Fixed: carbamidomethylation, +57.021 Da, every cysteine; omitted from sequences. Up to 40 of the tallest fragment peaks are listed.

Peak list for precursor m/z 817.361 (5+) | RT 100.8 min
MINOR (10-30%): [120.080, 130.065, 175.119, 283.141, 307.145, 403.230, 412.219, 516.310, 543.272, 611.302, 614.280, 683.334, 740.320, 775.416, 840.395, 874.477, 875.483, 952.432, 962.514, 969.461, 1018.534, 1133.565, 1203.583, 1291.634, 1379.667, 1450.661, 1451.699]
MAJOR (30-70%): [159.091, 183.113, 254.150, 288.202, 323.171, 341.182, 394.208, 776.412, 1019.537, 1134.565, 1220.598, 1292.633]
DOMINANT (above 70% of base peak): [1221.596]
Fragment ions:
175.119,y1 +R
283.141,b2 +(+26.02)-QQ
969.461,b8
683.334,b12²⁺
952.432,b8-NH3
120.080,Imm-F
159.091,Imm-W
Proposed peptide: (+26.02)-QQFPFHSAPALDVDWQNNTTFASCSTDM(+15.99)CIHVCR (30%)

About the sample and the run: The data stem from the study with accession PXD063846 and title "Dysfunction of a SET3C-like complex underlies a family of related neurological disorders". The sample under study is from Mus musculus. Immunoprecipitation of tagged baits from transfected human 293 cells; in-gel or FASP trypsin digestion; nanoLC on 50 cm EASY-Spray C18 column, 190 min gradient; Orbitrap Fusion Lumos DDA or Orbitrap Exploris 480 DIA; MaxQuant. Recorded for this sample: strain: Flp-In T-REx 293; material: cells; genotype: TBLR1 knockout; treatment: bait: wild-type TBLR1-mCherry. The proteins had been digested by trypsin. How were the ions fragmented? By HCD.